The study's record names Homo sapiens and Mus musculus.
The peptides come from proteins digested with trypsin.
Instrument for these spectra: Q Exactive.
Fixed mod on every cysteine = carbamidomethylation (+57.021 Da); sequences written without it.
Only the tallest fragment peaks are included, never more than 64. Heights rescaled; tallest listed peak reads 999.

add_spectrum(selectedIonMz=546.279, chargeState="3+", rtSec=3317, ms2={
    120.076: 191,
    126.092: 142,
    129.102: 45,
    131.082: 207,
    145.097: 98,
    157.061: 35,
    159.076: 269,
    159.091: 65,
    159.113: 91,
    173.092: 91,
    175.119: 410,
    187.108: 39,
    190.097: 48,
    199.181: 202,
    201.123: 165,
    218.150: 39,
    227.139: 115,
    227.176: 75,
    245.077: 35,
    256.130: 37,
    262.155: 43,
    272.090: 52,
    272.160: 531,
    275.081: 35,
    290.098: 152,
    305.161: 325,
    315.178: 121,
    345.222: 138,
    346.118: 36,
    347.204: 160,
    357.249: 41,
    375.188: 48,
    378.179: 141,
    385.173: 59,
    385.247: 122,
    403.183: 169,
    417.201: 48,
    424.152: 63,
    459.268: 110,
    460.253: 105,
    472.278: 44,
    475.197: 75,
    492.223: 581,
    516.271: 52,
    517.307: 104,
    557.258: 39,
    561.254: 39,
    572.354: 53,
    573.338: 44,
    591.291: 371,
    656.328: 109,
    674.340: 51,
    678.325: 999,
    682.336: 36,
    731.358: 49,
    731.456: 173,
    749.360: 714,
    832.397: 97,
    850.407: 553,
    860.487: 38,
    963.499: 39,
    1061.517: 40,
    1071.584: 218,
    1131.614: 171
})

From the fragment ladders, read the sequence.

The 3+ precursor at m/z 546.279 corresponds to a neutral mass of 1635.815 Da.

y ladder from the C-terminus, baseline water + proton = 19.018:
y2 218.150: +199.132 = possibly A + K (order not shown)
y3 378.179: +160.029 = C(+57.02)
y4 492.223: +114.044 = N
y5 591.291: +99.068 = V
y6 678.325: +87.034 = S
y7 749.360: +71.035 = A
y8 850.407: +101.047 = T
y9 963.499: +113.092 = L/I
Step from the final y ion to the whole peptide (MH+): 673.32 = unidentified residues

b-ion series, N-terminus onward, starting at 1.007 (a proton):
b2 159.076: +158.069 = possibly A + S, or G + T (order not shown)
b3 272.160: +113.084 = L/I
b4 385.247: +113.087 = L/I
b5 472.278: +87.031 = S
b7 674.340: +202.062 = possibly A + M, or D + S (order not shown)

These singly charged ions give only part of the sequence: [gap 158.069]LLS[gap 202.062]LTASVNC[gap 199.132]. Read L as L or I.

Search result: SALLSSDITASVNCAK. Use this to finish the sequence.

158.069 = SA (calculated 158.069)
202.062 = SD (calculated 202.059)
199.132 = AK (calculated 199.132)
Whole peptide: calculated 1635.814 Da, measured 1635.815.

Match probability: 99%
Explained peaks:
| m/z | ion |
|---|---|
| 218.150 | y(2) |
| 378.179 | y(3) |
| 492.223 | y(4) |
| 591.291 | y(5) |
| 678.325 | y(6) |
| 749.360 | y(7) |
| 375.188 | y(7)²⁺ |
| 850.407 | y(8) |
| 963.499 | y(9) |
| 159.076 | b(2) |
| 272.160 | b(3) |
| 385.247 | b(4) |
| 472.278 | b(5) |
| 674.340 | b(7) |
| 129.102 | y(1)-H2O |
| 201.123 | y(2)-NH3 |
| 475.197 | y(4)-NH3 |
| 731.358 | y(7)-H2O |
| 832.397 | y(8)-H2O |
| 417.201 | y(8)-NH3²⁺ |
| 656.328 | b(7)-H2O |
| 131.082 | a(2) |
| 357.249 | a(4) |
| 145.097 | int. TA-CO |
| 159.113 | int. SV-CO |
| 173.092 | int. TA |
| 187.108 | int. SV |
| 199.181 | int. LL-CO |
| 227.176 | int. LL |
| 272.090 | int. SSD-H2O |
| 275.081 | int. NC |
| 290.098 | int. SSD |
| 346.118 | int. NCA |
| 403.183 | int. LSSD |